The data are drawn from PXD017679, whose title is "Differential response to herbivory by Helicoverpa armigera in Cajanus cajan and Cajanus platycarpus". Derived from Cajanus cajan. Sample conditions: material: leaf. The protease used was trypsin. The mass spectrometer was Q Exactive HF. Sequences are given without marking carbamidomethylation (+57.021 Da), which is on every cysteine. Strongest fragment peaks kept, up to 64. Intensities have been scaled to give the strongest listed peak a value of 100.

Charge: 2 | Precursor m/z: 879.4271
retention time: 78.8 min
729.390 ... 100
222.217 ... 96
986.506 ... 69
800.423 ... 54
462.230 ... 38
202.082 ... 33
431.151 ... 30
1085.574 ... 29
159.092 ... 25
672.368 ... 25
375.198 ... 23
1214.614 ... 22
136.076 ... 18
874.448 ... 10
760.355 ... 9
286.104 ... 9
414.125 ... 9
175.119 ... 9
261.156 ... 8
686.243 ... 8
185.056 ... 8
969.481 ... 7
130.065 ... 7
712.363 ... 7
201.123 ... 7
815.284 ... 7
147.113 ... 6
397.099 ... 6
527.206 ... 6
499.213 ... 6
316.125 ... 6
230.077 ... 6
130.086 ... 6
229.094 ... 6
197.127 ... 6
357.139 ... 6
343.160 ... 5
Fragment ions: [(147.11, "y1 +K"), (261.16, "y2 +N"), (375.20, "y3 +N"), (462.23, "y4 +S"), (672.37, "y6 +PL"), (729.39, "y7 +G"), (800.42, "y8 +A"), (986.51, "y9 +W"), (1085.57, "y10 +V"), (1214.61, "y11 +E"), (202.08, "b2 +SN"), (316.13, "b3 +N"), (431.15, "b4 +D"), (130.09, "y1-NH3"), (712.36, "y7-NH3"), (969.48, "y9-NH3"), (185.06, "b2-NH3"), (414.13, "b4-NH3"), (527.21, "b5-NH3"), (201.12, "LS internal"), (229.09, "NN internal"), (230.08, "ND internal"), (343.16, "NDL internal"), (159.09, "imm W")]
Ranked matches: {"SNNDLEVWAGPLSNNK": 0.99}
PTMs: none
Chemical formula: C75H116N22O27
Calculated monoisotopic mass: 1756.8380 Da
Precursor mass error: +0.9 ppm
Intensity explained: 73%
Backbone bonds with an ion: 13 of 15
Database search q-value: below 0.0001
Source protein: Alpha-galactosidase (KK1_016225, A0A151T3T4)
Residues whose order the peaks leave open: S1-N2, P11-L12